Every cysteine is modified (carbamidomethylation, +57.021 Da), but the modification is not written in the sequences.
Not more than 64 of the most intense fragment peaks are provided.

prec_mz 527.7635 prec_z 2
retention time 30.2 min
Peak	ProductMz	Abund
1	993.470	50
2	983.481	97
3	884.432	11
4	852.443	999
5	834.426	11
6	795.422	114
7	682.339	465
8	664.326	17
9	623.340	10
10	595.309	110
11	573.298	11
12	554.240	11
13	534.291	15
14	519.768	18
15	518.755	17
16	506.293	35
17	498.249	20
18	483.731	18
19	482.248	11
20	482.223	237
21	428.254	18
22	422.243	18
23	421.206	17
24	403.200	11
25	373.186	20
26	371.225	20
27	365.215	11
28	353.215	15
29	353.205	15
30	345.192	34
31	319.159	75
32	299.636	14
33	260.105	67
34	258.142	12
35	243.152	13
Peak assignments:
319.159 y3 +GDK
482.223 y4 +Y
595.309 y5 +I
682.339 y6 +S
795.422 y7 +L
852.443 y8 +G
983.481 y9 +M
260.105 b3 +AMG
373.186 b4 +L
664.326 y6-H2O
834.426 y8-H2O
483.731 y9-NH3++
345.192 a4
518.755 precursor-H2O++
258.142 internal GLS
371.225 internal GLSI
421.206 internal SIYG
Interpretation: AMGLSIYGDK (99%)
Monoisotopic mass: 1053.5165 Da
Precursor error: -3.8 ppm
Intensity explained: 88%
Bond coverage: 7 of 9
Species: Caulobacter vibrioides
Neutral mass: 1053.512 Da
Peptide ends: one end was not made by the enzyme
Residues whose order the peaks leave open: G8-K10

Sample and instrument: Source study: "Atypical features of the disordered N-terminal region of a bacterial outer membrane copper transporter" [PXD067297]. The sample material stems from Caulobacter vibrioides NA1000. Experimental condition: strain: NA1000; medium: PYE. Enzyme: trypsin. Instrument used: timsTOF Pro.